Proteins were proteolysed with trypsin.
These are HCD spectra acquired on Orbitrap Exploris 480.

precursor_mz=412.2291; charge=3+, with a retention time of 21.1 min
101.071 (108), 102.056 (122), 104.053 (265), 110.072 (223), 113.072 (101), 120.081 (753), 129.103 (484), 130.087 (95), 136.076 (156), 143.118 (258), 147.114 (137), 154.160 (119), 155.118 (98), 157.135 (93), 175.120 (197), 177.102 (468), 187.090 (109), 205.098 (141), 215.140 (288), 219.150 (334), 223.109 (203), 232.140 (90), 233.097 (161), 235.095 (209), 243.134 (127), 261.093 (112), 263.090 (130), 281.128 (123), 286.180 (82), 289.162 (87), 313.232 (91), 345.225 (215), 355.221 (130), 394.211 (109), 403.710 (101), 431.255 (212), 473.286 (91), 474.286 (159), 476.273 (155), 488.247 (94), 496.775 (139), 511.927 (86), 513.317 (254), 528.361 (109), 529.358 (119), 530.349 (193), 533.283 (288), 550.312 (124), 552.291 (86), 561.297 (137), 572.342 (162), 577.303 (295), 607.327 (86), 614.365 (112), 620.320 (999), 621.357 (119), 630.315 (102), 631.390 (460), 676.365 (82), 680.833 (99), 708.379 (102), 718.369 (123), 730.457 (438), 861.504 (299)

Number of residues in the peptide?
A total of 10 residues.

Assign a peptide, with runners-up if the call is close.
IEMMVTNLRK
Chance of being right: 0.99
Competing matches: -

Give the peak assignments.
102.056: immonium E; 104.053: immonium M; 129.103: y1-H2O; 130.087: y1-NH3; 147.114: y1; 215.140: a2; 243.134: b2; 431.255: y7++; 496.775: y8++; 513.317: y4-NH3; 530.349: y4; 552.291: y9-H2O++; 561.297: y9++; 614.365: y5-NH3; 631.390: y5; 730.457: y6; 861.504: y7

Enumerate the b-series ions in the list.
b2.

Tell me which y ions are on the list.
y1, y4, y5, y6, y7, y8 and y9.